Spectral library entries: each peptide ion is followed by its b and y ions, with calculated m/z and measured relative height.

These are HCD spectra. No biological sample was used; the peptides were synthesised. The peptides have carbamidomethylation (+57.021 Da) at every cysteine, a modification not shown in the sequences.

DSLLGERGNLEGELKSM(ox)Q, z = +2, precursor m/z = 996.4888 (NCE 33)
147.076 <42> (y1)
203.066 <14> (b2)
294.112 <54> (y2)
316.150 <44> (b3)
381.144 <51> (y3)
471.736 <3> (b9++)
486.256 <5> (b5)
509.239 <63> (y4)
528.278 <7> (b10++)
592.799 <5> (b11++)
615.298 <2> (b6)
621.310 <8> (b12++)
622.323 <28> (y5)
685.831 <14> (b13++)
689.343 <3> (y12++)
742.373 <5> (b14++)
751.365 <3> (y6)
771.400 <24> (b7)
782.375 <5> (y14++)
806.420 <5> (b15++)
808.387 <20> (y7)
828.421 <9> (b8)
838.917 <7> (y15++)
849.936 <90> (b16++)
895.459 <3> (y16++)
923.454 <20> (b17++)
937.430 <6> (y8)
938.975 <19> (y17++)
942.464 <39> (b9)
1050.514 <4> (y9)
1055.548 <47> (b10)
1184.591 <76> (b11)
1241.612 <27> (b12)
1370.655 <100> (b13)
1483.739 <29> (b14)
1611.834 <5> (b15)

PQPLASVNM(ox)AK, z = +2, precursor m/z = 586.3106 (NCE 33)
147.113 <16> (y1)
218.150 <4> (y2)
226.119 <100> (b2)
473.755 <13> (y9++)
479.228 <11> (y4)
507.293 <5> (b5)
578.297 <15> (y5)
665.329 <16> (y6)
736.366 <29> (y7)
849.450 <7> (y8)
946.503 <75> (y9)

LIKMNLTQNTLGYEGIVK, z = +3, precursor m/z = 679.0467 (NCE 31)
147.113 <7> (y1)
227.175 <11> (b2)
246.181 <12> (y2)
416.287 <16> (y4)
486.311 <5> (b4)
545.329 <10> (y5)
579.321 <5> (b10++)
600.354 <8> (b5)
708.393 <14> (y6)
713.438 <11> (b6)
765.414 <100> (y7)
814.486 <11> (b7)
878.498 <47> (y8)
942.544 <5> (b8)
961.524 <8> (y17++)
979.546 <18> (y9)
1056.587 <7> (b9)
1093.589 <25> (y10)
1157.635 <3> (b10)

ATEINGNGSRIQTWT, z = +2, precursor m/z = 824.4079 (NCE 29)
173.092 <28> (b2)
302.135 <53> (b3)
306.145 <30> (y2)
415.219 <13> (b4)
671.839 <11> (b13++)
948.490 <33> (y8)
1000.481 <22> (b10)
1062.533 <26> (y9)
1113.565 <12> (b11)
1119.554 <63> (y10)
1233.597 <100> (y11)
1241.623 <48> (b12)
1342.671 <31> (b13)
1346.681 <24> (y12)

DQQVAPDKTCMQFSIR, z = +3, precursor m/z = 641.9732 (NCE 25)
175.119 <5> (y1)
244.093 <24> (b2)
372.151 <24> (b3)
375.235 <2> (y3)
471.220 <15> (b4)
471.220 <15> (y7++)
522.303 <6> (y4)
542.257 <7> (b5)
585.792 <5> (y9++)
643.305 <2> (y10++)
650.362 <5> (y5)
691.831 <72> (y11++)
727.350 <100> (y12++)
776.884 <47> (y13++)
781.403 <5> (y6)
840.913 <38> (y14++)
941.433 <4> (y7)
1042.481 <2> (y8)

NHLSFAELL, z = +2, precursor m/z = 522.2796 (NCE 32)
132.102 <30> (y1)
245.186 <30> (y2)
252.109 <32> (b2)
335.669 <3> (b6++)
365.193 <34> (b3)
400.190 <2> (b7++)
452.225 <15> (b4)
599.294 <19> (b5)
670.331 <44> (b6)
799.373 <100> (b7)
912.457 <10> (b8)